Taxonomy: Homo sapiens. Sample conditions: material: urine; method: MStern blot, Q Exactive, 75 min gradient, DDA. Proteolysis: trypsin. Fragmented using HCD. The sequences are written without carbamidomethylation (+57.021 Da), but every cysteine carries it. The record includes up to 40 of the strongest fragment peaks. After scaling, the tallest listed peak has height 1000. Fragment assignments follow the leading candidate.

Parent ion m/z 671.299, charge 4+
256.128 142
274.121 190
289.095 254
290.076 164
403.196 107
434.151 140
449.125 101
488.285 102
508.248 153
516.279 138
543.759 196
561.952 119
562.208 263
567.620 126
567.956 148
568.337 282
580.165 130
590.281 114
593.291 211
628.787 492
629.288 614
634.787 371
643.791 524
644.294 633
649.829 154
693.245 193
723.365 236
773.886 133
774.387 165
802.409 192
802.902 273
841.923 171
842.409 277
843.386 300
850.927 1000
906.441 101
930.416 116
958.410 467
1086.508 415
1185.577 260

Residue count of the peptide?
Residue count: 21.

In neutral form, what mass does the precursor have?
2681.167 Da [(m/z − 1.00728) × 4].

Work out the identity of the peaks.
* 568.337 = y4
* 843.386 = y6
* 958.410 = y7
* 1086.508 = y8
* 543.759 = y8++
* 1185.577 = y9
* 593.291 = y9++
* 649.829 = y10++
* 723.365 = y11++
* 773.886 = y12++
* 802.409 = y13++
* 850.927 = y14++
* 567.620 = y14+++
* 274.121 = b2
* 434.151 = b3
* 562.208 = b4
* 693.245 = b5
* 841.923 = y14-H2O++
* 842.409 = y14-NH3++
* 906.441 = y15-H2O++
* 256.128 = internal PGT
* 289.095 = internal CQ
* 403.196 = internal PGTF
* 449.125 = internal CCQ
* 516.279 = internal PGTFL
* 580.165 = internal CCQM
* 567.956 = y14+++ M+1
* 774.387 = y12++ M+1

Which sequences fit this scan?
LCCQMCEPGTFLVKDCDQHRK
ID confidence: secure

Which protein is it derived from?
CD27 antigen (CD27, P26842), residues 38 to 58.